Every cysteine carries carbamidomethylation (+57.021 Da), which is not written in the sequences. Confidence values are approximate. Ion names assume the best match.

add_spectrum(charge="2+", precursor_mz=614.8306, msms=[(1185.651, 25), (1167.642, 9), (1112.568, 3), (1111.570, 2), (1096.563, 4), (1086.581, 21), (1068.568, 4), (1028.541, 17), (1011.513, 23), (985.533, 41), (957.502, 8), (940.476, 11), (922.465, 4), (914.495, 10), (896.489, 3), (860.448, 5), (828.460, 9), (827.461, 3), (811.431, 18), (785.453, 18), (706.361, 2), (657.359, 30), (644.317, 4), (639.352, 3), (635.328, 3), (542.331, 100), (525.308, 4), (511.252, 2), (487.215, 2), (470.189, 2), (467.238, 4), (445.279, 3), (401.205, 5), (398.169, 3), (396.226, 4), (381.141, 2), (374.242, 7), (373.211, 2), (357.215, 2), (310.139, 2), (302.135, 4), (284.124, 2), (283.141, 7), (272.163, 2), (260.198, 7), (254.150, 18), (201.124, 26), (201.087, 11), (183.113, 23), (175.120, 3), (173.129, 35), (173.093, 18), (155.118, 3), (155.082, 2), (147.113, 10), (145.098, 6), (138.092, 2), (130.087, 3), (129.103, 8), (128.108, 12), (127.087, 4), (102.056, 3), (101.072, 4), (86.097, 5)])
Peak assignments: 542.331 y(5) | 173.129 a(2) | 657.359 y(6) | 201.124 b(2) | 183.113 b(2)-H2O | 1011.513 y(9)-NH3 | 254.150 b(3)-H2O | 173.093 TA internal | 811.431 y(7)-NH3 | 1028.541 y(9) | 940.476 y(8)-NH3 | 201.087 AE internal | 147.113 y(1) | 828.460 y(7) | 957.502 y(8) | 129.103 y(1)-H2O | 260.198 y(2) | 283.141 PAN internal | 374.242 y(3) | 145.098 TA-CO internal | 401.205 b(4) | 86.097 immonium L/I | 396.226 PANL internal | 302.135 TAE internal | 525.308 y(5)-NH3 | 102.056 immonium E | 445.279 y(4) | 1112.568 y(10)-NH3 | 130.087 y(1)-NH3 | 398.169 DPAN internal | 639.352 y(6)-H2O | 155.082 TA-H2O internal | 284.124 DPA internal | 1111.570 y(10)-H2O | 373.211 a(4) | 357.215 y(3)-NH3 | 272.163 b(3) | 487.215 AEK[Carbamyl]D internal
Sequence: VTAEK[Carbamyl]DPANLK
How sure: high
Could also be: -
Chemical formula: C52H89N15O19
Precursor mass error: +0.6 ppm
Backbone bonds with an ion: 9 of 10
Observed mass: 1227.647 Da
Order not fixed by the main ion series: V1-T2

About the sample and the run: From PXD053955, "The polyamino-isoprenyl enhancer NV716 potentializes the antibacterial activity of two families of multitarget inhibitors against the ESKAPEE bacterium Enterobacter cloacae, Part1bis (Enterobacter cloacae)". Sample source (organism): Enterobacter cloacae. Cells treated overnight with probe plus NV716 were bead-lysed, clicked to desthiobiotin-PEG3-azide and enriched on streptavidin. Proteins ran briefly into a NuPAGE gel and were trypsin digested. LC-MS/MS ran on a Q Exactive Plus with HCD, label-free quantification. Experimental condition: strain: ATCC 23355; material: cell lysate; extract: streptavidin enrichment of click-labelled proteins. The protease used was trypsin. Data were collected on Q Exactive Plus. Fragment peaks have been charge-reduced to 1+ wherever their charge could be determined.